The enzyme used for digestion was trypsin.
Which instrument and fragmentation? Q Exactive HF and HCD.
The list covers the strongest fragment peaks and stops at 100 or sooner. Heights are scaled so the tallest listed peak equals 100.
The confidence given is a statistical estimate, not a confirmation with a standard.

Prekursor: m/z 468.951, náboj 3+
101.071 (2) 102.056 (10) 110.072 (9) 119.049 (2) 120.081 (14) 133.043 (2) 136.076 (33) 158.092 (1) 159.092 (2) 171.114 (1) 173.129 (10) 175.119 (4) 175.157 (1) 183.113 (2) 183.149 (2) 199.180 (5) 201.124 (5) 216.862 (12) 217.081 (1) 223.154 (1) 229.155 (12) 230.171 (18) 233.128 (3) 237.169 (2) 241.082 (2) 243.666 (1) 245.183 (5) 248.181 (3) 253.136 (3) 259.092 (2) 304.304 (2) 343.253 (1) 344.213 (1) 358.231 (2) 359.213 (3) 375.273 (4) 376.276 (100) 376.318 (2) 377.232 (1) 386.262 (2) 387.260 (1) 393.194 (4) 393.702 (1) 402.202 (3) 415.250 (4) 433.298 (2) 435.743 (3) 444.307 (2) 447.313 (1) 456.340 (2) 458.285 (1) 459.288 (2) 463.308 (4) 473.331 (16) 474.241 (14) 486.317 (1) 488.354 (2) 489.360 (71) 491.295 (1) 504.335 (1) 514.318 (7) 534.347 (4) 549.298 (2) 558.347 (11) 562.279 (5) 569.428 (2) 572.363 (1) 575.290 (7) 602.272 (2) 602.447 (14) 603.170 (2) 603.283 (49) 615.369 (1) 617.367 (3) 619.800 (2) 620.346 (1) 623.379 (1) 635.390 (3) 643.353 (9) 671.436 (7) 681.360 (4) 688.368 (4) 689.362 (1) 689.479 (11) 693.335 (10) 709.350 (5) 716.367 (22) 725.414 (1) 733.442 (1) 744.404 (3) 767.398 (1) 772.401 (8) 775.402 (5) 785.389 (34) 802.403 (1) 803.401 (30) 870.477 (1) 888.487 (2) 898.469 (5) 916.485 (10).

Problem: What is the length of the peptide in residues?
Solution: It contains 8 residues.

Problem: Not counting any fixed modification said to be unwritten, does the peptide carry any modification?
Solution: Yes (a TMT 6/10/11-plex tag on the N-terminus and a TMT 6/10/11-plex tag on K8).

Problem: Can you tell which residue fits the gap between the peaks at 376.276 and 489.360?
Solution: Difference 113.084, in line with leucine or isoleucine (L/I) (residue mass 113.084).

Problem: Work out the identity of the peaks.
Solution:
m/z 102.056: imm(E)
m/z 173.129: int(LS-CO)
m/z 183.113: int(LS-H2O)
m/z 201.124: int(LS)
m/z 230.171: cleaved tag
m/z 245.183: y2++
m/z 359.213: b1+
m/z 376.276: y1+
m/z 474.241: b2+
m/z 489.360: y2+
m/z 575.290: a3+
m/z 602.447: y3+
m/z 603.283: b3+
m/z 688.368: a4+
m/z 689.479: y4+
m/z 716.367: b4+
m/z 775.402: a5+
m/z 785.389: b5-H2O+
m/z 803.401: b5+
m/z 888.487: a6+
m/z 898.469: b6-H2O+
m/z 916.485: b6+

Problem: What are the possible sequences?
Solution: [TMT6plex]-EDELSLIK[TMT6plex]
Estimated confidence: 99%
Alternatives: none in contention

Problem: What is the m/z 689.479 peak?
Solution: At m/z 689.479 the ion is y4+, which denotes the last 4 residues (SLIK), charge 1+.

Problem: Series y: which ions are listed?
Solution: y1, y2, y3 and y4.